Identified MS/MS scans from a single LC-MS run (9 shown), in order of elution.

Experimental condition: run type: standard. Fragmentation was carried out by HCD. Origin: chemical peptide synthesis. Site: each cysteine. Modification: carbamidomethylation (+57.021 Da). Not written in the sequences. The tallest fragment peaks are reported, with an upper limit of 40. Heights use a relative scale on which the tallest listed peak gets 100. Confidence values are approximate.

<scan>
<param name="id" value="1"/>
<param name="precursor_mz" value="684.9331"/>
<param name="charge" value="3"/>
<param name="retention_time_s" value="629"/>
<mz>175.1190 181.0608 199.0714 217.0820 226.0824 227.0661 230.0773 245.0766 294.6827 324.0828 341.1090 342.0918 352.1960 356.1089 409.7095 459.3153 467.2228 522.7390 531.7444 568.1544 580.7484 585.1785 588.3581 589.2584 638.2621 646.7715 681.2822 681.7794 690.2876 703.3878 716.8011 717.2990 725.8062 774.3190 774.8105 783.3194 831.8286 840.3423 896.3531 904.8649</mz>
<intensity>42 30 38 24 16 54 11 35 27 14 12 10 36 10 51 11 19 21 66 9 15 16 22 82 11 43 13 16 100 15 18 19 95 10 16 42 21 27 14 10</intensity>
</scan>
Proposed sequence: EDENDASDDEDDDEKRR
Match confidence: near certain, 99%
Neutral mass: 2051.777 Da
Ions assigned:
175.1190 → y1+
459.3153 → y3+
588.3581 → y4+
294.6827 → y4++
703.3878 → y5+
352.1960 → y5++
409.7095 → y6++
467.2228 → y7++
531.7444 → y8++
589.2584 → y9++
646.7715 → y10++
690.2876 → y11++
725.8062 → y12++
783.3194 → y13++
840.3423 → y14++
904.8649 → y15++
245.0766 → b2+
522.7390 → y8-H2O++
580.7484 → y9-NH3++
638.2621 → y10-NH3++
681.2822 → y11-H2O++
681.7794 → y11-NH3++
716.8011 → y12-H2O++
717.2990 → y12-NH3++
774.3190 → y13-H2O++
774.8105 → y13-NH3++
831.8286 → y14-NH3++
896.3531 → y15-NH3++
227.0661 → b2-H2O+
356.1089 → b3-H2O+
585.1785 → b5-H2O+
217.0820 → a2+
230.0773 → internal ND

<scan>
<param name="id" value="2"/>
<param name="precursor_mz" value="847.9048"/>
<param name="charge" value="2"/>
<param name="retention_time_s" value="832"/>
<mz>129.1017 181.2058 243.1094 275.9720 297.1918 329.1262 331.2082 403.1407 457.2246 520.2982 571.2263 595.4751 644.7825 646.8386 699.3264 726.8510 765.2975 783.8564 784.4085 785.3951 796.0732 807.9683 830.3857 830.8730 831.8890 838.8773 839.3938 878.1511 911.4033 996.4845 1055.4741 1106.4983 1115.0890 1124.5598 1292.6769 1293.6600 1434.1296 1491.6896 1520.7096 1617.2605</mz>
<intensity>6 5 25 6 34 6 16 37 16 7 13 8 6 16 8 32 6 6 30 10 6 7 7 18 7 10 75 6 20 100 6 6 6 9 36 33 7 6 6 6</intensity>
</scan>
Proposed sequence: NQCPAKPDGGGAPNGVR
Match confidence: very likely, 90%
Neutral mass: 1693.795 Da
Ions assigned:
331.2082 → y3+
784.4085 → y9+
996.4845 → y11+
1124.5598 → y12+
1292.6769 → y14+
646.8386 → y14++
726.8510 → y15++
243.1094 → b2+
403.1407 → b3+
571.2263 → b5+
699.3264 → b6+
911.4033 → b8+
1520.7096 → b16+
839.3938 → precursor-NH3++
297.1918 → internal PAK
329.1262 → internal CPA
457.2246 → internal CPAK

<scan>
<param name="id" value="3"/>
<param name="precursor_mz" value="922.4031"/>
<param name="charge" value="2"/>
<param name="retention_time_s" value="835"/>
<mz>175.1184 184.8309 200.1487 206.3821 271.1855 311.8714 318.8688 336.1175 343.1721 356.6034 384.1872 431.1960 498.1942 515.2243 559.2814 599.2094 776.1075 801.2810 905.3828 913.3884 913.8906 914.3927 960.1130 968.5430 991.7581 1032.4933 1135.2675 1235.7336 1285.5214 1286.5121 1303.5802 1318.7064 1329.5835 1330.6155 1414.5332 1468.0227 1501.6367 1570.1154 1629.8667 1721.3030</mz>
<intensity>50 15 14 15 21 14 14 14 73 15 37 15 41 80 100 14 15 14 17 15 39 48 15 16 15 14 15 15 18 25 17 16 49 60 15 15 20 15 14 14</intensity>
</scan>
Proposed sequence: RADGDHCASVTDSAPER
Match confidence: very likely, 90%
Neutral mass: 1842.792 Da
Ions assigned:
175.1184 → y1+
559.2814 → y5+
1032.4933 → y10+
1329.5835 → y12+
1501.6367 → y14+
343.1721 → b3+
515.2243 → b5+
1285.5214 → b12+
384.1872 → y3-NH3+
498.1942 → b5-NH3+
200.1487 → a2+
913.3884 → precursor-H2O++
913.8906 → precursor-NH3++
914.3927 → precursor-NH3++ isotope

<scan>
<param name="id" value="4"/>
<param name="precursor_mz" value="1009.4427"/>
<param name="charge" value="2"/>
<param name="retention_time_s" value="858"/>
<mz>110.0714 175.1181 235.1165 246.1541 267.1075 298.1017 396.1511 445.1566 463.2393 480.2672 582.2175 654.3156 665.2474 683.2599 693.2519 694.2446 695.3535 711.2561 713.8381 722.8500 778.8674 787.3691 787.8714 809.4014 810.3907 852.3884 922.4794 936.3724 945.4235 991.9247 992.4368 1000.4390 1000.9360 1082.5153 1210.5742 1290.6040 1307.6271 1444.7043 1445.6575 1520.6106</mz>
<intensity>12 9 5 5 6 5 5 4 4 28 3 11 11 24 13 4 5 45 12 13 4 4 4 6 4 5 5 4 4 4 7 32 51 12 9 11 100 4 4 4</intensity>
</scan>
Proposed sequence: EGEEEHPQCLNSQPHAR
Match confidence: near certain, 99%
Neutral mass: 2016.871 Da
Ions assigned:
175.1181 → y1+
246.1541 → y2+
480.2672 → y4+
695.3535 → y6+
809.4014 → y7+
922.4794 → y8+
1082.5153 → y9+
1210.5742 → y10+
1307.6271 → y11+
654.3156 → y11++
1444.7043 → y12+
722.8500 → y12++
787.3691 → y13++
445.1566 → b4+
711.2561 → b6+
936.3724 → b8+
463.2393 → y4-NH3+
1290.6040 → y11-NH3+
713.8381 → y12-H2O++
298.1017 → b3-H2O+
693.2519 → b6-H2O+
1520.6106 → b13-H2O+
683.2599 → a6+
1000.4390 → precursor-H2O++
1000.9360 → precursor-NH3++
235.1165 → internal HP
267.1075 → internal EH
396.1511 → internal EEH
110.0714 → H immonium
787.8714 → y13++ isotope

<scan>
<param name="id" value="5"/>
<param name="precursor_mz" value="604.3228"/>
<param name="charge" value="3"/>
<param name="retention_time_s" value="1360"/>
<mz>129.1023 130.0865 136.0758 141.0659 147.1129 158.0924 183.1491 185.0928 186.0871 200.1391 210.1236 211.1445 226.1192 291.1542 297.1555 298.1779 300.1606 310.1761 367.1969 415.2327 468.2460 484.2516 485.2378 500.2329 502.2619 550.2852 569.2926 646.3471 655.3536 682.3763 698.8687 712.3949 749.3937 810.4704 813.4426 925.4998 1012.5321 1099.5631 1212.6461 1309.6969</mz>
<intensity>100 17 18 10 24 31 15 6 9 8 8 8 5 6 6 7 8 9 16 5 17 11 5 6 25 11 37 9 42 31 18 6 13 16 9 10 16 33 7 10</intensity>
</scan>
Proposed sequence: NAKTSPLSSDKITTGYK
Match confidence: near certain, 99%
Neutral mass: 1809.947 Da
Ions assigned:
147.1129 → y1+
310.1761 → y2+
367.1969 → y3+
468.2460 → y4+
569.2926 → y5+
682.3763 → y6+
810.4704 → y7+
925.4998 → y8+
1012.5321 → y9+
1099.5631 → y10+
550.2852 → y10++
1212.6461 → y11+
1309.6969 → y12+
655.3536 → y12++
698.8687 → y13++
749.3937 → y14++
813.4426 → y15++
186.0871 → b2+
415.2327 → b4+
502.2619 → b5+
300.1606 → b6++
712.3949 → b7+
129.1023 → y1-H2O+
130.0865 → y1-NH3+
646.3471 → y12-H2O++
297.1555 → b3-NH3+
484.2516 → b5-H2O+
485.2378 → b5-NH3+
291.1542 → b6-H2O++
158.0924 → a2+
183.1491 → internal PL-CO
185.0928 → internal SP
200.1391 → internal AK
211.1445 → internal PL
298.1779 → internal SPL
500.2329 → internal PLSSD
136.0758 → Y immonium

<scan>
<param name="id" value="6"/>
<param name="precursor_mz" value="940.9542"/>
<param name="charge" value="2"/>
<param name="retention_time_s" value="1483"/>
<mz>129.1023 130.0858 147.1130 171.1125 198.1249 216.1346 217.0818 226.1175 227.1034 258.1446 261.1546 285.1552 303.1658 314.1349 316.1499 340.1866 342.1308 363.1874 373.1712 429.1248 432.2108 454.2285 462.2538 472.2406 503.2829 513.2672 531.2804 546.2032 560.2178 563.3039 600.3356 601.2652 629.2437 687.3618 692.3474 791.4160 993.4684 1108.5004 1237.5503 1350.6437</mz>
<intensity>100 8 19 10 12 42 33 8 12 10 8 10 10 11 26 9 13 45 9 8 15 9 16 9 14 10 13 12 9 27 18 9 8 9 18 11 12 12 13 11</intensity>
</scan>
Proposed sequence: SKSEVIEDSDVETVSEK
Match confidence: near certain, 99%
Neutral mass: 1879.894 Da
Ions assigned:
147.1130 → y1+
363.1874 → y3+
462.2538 → y4+
563.3039 → y5+
692.3474 → y6+
791.4160 → y7+
993.4684 → y9+
1108.5004 → y10+
1237.5503 → y11+
1350.6437 → y12+
216.1346 → b2+
303.1658 → b3+
432.2108 → b4+
531.2804 → b5+
129.1023 → y1-H2O+
130.0858 → y1-NH3+
258.1446 → y2-H2O+
198.1249 → b2-H2O+
285.1552 → b3-H2O+
513.2672 → b5-H2O+
503.2829 → a5+
217.0818 → internal SE
316.1499 → internal SEV

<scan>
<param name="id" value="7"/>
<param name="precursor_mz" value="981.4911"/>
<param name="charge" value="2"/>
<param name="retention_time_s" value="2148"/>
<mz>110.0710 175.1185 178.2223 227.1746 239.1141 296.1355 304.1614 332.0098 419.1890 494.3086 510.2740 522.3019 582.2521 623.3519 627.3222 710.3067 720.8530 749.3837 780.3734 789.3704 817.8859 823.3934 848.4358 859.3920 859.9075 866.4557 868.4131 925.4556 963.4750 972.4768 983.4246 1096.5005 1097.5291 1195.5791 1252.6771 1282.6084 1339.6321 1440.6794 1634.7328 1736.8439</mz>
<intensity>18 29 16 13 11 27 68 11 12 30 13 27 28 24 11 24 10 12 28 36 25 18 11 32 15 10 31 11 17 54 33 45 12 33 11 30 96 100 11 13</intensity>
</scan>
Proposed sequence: ILTGHTGSVLCLQYDER
Match confidence: near certain, 99%
Neutral mass: 1960.968 Da
Ions assigned:
175.1185 → y1+
304.1614 → y2+
419.1890 → y3+
582.2521 → y4+
710.3067 → y5+
823.3934 → y6+
983.4246 → y7+
1096.5005 → y8+
1195.5791 → y9+
1282.6084 → y10+
1339.6321 → y11+
1440.6794 → y12+
720.8530 → y12++
789.3704 → y13++
817.8859 → y14++
868.4131 → y15++
227.1746 → b2+
522.3019 → b5+
623.3519 → b6+
1252.6771 → b12+
780.3734 → y13-H2O++
859.3920 → y15-H2O++
749.3837 → b8-H2O+
494.3086 → a5+
972.4768 → precursor-H2O++
239.1141 → internal HT
296.1355 → internal TGH
110.0710 → H immonium

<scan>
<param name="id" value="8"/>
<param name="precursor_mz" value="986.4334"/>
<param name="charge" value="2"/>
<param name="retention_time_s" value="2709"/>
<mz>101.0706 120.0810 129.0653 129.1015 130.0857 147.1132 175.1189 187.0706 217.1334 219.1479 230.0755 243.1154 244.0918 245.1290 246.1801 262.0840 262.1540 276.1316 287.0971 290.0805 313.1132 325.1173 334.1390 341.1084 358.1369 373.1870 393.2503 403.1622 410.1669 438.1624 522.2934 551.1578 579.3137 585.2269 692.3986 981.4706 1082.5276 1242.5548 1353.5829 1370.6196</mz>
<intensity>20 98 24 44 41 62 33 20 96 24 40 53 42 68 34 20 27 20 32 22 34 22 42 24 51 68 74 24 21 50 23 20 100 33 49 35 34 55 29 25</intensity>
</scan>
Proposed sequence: AGDNPFQCTCELGEFVK
Match confidence: near certain, 99%
Neutral mass: 1970.852 Da
Ions assigned:
147.1132 → y1+
246.1801 → y2+
393.2503 → y3+
522.2934 → y4+
579.3137 → y5+
692.3986 → y6+
981.4706 → y8+
1082.5276 → y9+
1242.5548 → y10+
1370.6196 → y11+
129.0653 → b2+
244.0918 → b3+
358.1369 → b4+
129.1015 → y1-H2O+
130.0857 → y1-NH3+
1353.5829 → y11-NH3+
341.1084 → b4-NH3+
438.1624 → b5-NH3+
585.2269 → b6-NH3+
101.0706 → a2+
187.0706 → internal GE
217.1334 → internal PF-CO
230.0755 → internal DN
245.1290 → internal PF
262.0840 → internal CT
287.0971 → internal GDN
290.0805 → internal CE
334.1390 → internal GEF
373.1870 → internal PFQ
403.1622 → internal CEL
551.1578 → internal CTCE
120.0810 → F immonium

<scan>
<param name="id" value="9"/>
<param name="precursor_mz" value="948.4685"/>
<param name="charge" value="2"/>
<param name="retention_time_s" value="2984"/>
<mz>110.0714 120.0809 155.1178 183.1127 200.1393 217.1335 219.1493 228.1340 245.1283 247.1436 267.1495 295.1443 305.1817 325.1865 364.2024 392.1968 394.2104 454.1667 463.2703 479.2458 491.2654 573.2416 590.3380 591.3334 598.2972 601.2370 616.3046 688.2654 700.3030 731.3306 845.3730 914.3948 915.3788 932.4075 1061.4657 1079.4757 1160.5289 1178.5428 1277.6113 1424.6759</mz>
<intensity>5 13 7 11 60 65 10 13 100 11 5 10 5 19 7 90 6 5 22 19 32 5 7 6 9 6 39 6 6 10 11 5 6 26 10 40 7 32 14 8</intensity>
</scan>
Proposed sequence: NLPFFVVFSNDHSSGTK
Match confidence: near certain, 99%
Neutral mass: 1894.922 Da
Ions assigned:
305.1817 → y3+
479.2458 → y5+
616.3046 → y6+
731.3306 → y7+
845.3730 → y8+
932.4075 → y9+
1079.4757 → y10+
1178.5428 → y11+
1277.6113 → y12+
1424.6759 → y13+
228.1340 → b2+
325.1865 → b3+
598.2972 → y6-H2O+
914.3948 → y9-H2O+
915.3788 → y9-NH3+
1061.4657 → y10-H2O+
1160.5289 → y11-H2O+
200.1393 → a2+
217.1335 → internal PF-CO
219.1493 → internal FV-CO
245.1283 → internal PF
247.1436 → internal FV
267.1495 → internal FF-CO
295.1443 → internal FF
392.1968 → internal PFF
394.2104 → internal FFV
454.1667 → internal SNDH
491.2654 → internal PFFV
110.0714 → H immonium
120.0809 → F immonium